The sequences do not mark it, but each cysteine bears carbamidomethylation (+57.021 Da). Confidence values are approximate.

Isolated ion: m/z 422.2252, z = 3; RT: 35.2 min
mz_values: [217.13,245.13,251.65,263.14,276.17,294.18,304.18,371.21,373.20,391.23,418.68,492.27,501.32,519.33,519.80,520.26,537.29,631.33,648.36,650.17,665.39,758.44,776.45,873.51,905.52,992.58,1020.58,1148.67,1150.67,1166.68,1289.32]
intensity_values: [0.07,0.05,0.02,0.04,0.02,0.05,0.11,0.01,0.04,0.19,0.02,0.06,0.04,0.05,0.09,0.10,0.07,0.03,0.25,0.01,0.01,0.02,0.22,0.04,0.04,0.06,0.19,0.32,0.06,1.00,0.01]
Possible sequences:
* RFS(+79.97)FKKPFK	0.99
Chemical formula: C59H90N15O14P
Precursor error: +0.7 ppm
Intensity explained: 40%
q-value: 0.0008
Residues whose order the peaks leave open: R1-F2, S3-K5, F8-K9
Peak assignments:
648.36	b5-H3PO4
776.45	b6-H3PO4
391.23	y3
1020.58	b8-H3PO4
304.18	b2
520.26	b4-H3PO4
519.33	y4
294.18	y2
501.32	y4-H2O
873.51	b7-H3PO4
373.20	b3-H3PO4
276.17	y2-H2O
251.65	y4-NH3^2

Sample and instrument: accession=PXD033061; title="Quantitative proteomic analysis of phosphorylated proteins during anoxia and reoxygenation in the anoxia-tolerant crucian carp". Taxon: Carassius carassius. Sample details: material: brain; extract: phosphopeptides (TiO2 enrichment). The proteins underwent trypsin digestion. Mass spectrometer used: Q Exactive.